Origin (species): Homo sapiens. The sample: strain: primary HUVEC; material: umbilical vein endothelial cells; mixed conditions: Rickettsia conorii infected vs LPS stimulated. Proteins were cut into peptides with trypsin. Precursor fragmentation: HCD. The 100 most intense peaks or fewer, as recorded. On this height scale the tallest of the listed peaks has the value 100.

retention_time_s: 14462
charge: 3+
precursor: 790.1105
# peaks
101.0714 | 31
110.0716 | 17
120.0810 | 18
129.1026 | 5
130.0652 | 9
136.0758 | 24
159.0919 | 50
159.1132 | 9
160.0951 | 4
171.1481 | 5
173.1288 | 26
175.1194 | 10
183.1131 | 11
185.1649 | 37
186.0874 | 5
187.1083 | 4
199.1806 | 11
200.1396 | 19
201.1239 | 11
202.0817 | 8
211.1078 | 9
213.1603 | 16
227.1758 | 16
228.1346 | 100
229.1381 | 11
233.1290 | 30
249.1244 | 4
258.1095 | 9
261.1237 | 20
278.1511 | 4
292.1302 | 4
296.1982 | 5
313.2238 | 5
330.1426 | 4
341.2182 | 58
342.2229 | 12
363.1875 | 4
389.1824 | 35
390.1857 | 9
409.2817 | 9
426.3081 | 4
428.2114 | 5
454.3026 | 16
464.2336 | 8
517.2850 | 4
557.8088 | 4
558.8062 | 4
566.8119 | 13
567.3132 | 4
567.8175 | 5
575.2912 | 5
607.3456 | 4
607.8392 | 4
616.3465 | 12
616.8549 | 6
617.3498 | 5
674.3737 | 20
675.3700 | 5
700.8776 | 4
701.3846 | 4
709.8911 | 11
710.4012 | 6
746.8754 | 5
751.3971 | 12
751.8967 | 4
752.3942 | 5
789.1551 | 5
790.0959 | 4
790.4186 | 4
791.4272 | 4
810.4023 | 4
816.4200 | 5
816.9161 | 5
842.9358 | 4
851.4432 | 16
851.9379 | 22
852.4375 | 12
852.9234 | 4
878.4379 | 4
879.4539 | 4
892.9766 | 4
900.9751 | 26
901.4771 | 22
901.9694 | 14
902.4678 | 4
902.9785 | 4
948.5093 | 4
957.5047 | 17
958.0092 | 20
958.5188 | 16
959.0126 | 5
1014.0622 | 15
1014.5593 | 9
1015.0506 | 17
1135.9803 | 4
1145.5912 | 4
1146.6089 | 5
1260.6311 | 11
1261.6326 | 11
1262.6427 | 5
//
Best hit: LNIIIVAEGAIDTQNKPITSEK selected as M+1 [0.90]
Chemical formula: C104H179N27O35; Monoisotopic mass: 2366.3057 Da; Intensity explained: 47%; Source protein: ATP-dependent 6-phosphofructokinase, platelet type (PFKP, Q01813); Taxon: Homo sapiens; Neutral mass: 2367.310 Da (M+1 peak)
Fragment matches: 101.0714 -> imm. Q, 129.1026 -> y1-18, 200.1396 -> a2, 211.1078 -> b2-17, 228.1346 -> b2, 229.1381 -> b2 isotope, 258.1095 -> int(AEG), 313.2238 -> a3, 341.2182 -> b3, 342.2229 -> b3 isotope, 363.1875 -> y3, 426.3081 -> a4, 454.3026 -> b4, 464.2336 -> y4, 674.3737 -> y6, 751.3971 -> y14^2, 751.8967 -> y14^2 isotope, 752.3942 -> y14^2 2nd isotope, 842.9358 -> y16-17^2, 851.4432 -> y16^2, 851.9379 -> y16^2 isotope, 852.4375 -> y16^2 2nd isotope, 900.9751 -> y17^2, 901.4771 -> y17^2 isotope, 948.5093 -> y18-18^2, 957.5047 -> y18^2, 958.0092 -> y18^2 isotope, 958.5188 -> y18^2 2nd isotope, 959.0126 -> y18^2 3rd isotope, 1014.0622 -> y19^2, 1014.5593 -> y19^2 isotope, 1260.6311 -> y11, 1261.6326 -> y11 isotope, 1262.6427 -> y11 2nd isotope